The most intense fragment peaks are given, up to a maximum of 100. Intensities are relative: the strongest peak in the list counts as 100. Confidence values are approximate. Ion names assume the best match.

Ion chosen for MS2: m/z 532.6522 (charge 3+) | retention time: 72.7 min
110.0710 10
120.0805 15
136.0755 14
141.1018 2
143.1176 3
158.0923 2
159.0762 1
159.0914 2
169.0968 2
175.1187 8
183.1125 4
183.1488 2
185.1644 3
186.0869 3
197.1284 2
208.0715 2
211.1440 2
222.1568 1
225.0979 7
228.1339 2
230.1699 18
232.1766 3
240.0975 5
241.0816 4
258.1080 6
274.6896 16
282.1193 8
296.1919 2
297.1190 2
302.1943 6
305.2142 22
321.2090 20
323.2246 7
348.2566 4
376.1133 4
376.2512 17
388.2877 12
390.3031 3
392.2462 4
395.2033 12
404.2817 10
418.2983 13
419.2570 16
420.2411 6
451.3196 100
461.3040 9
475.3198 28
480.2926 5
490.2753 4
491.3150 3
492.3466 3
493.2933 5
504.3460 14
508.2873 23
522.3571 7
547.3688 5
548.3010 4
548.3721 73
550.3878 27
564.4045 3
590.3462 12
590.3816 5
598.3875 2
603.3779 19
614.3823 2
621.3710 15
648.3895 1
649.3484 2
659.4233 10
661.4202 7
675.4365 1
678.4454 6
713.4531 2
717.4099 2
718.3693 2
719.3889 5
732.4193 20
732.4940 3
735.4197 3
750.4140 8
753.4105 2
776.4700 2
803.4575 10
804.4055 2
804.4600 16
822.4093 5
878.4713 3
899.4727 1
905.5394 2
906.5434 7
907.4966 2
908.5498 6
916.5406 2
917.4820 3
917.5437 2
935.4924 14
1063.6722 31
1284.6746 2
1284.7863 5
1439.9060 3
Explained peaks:
y1: 451.3196
y2: 548.3721
y2²⁺: 274.6896
b2: 225.0979
b3: 282.1193
b4: 395.2033
b5: 508.2873
b6: 621.3710
b7: 750.4140
b8: 878.4713
b9: 935.4924
b5-H2O: 490.2753
b9-H2O: 917.4820
a5: 480.2926
a9: 907.4966
imm H: 110.0710
tag ion: 305.2142
Leading candidate: SHGLLIEQGIPK(tmtpro) (prob. 0.99)
Mods: a TMTpro tag on K12; Error: -1.2 ppm; Intensity explained: 37%; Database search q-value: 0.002; Measured neutral mass: 1594.935 Da; Order not shown by the fragments: S1-H2

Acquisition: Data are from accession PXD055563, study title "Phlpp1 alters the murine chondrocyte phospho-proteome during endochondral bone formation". The origin of the sample is Mus musculus. The sample: material: chondrocytes; extract: total protein (unenriched); fraction: 06. The proteins underwent trypsin digestion. Spectra from Orbitrap Fusion Lumos.